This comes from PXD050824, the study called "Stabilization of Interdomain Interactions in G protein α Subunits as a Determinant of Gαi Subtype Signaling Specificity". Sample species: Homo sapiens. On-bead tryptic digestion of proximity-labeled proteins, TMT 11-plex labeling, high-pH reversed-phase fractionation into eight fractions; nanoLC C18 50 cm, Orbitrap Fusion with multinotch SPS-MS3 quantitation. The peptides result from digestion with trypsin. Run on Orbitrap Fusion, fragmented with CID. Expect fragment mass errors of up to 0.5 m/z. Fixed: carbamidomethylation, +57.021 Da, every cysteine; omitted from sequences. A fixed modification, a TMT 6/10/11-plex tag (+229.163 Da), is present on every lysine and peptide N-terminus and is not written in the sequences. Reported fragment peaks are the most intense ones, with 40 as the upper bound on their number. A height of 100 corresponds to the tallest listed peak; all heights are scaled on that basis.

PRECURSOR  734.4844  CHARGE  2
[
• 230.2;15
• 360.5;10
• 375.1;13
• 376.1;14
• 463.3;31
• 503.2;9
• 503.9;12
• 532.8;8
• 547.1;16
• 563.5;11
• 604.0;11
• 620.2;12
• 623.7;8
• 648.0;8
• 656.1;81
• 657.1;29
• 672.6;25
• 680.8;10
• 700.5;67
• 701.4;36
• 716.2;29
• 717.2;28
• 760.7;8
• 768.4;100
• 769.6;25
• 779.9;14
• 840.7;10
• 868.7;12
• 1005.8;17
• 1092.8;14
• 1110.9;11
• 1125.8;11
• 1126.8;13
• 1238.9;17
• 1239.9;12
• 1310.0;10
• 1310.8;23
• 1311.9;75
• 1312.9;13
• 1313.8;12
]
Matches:
- LKPAHSK: 90%
Precursor mass error: +0.1 ppm | Bonds covered: 5 of 6 | Source protein: Zinc finger protein 592 (ZNF592, Q92610) | Location: 274-280 | Organism: Homo sapiens
Fragment matches: y(1) = 376.1 | y(2) = 463.3 | b(6)(2+) = 547.1 | y(6)(2+) = 563.5 | a(2) = 672.6 | b(2) = 700.5 | b(2) 13C = 701.4 | y(5) = 768.4 | b(4) = 868.7 | b(5) = 1005.8 | b(6) = 1092.8 | y(6) = 1125.8